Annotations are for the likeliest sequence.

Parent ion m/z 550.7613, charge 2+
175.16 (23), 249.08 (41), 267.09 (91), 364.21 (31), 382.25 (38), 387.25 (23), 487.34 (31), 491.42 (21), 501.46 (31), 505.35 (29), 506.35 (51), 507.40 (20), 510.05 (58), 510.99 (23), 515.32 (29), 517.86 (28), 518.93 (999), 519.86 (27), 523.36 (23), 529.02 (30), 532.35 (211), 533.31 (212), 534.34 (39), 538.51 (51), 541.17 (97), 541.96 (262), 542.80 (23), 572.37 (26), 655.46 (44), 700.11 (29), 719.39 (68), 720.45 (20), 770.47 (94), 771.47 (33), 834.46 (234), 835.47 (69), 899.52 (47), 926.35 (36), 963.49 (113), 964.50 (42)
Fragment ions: 175.16 = y1, 249.08 = b2-18, 267.09 = b2, 364.21 = b3-18, 382.25 = b3, 387.25 = y3, 501.46 = y4, 529.02 = b4, 541.96 = parent-18^2, 572.37 = y5, 719.39 = y6, 720.45 = y6 13C, 834.46 = y7, 835.47 = y7 13C, 926.35 = b8, 963.49 = y8, 964.50 = y8 13C
Peptide call: HEDM[+15.9949]ANLVR
ID confidence: 0.99
PTMs: oxidation on M4 | Chemical formula: C44H73N15O16S | Error: +0.0 ppm | Cleavages seen: 7 of 8 | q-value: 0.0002 | Protein match: Serine-pyruvate aminotransferase (CD630_09940, Q18AJ4) | Measured neutral mass: 1099.508 Da | Residues whose order the peaks leave open: L7-V8

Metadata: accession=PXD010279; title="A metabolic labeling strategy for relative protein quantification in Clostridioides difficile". Sample species: Clostridioides difficile 630. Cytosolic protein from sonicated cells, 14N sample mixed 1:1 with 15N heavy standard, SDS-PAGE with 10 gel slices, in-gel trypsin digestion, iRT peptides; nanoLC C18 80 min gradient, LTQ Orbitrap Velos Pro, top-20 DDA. Peptides were produced with trypsin as the protease. The spectra come from LTQ Orbitrap Velos, and fragmentation was by CID. Fragment masses are of low resolution, good to about 0.5 m/z.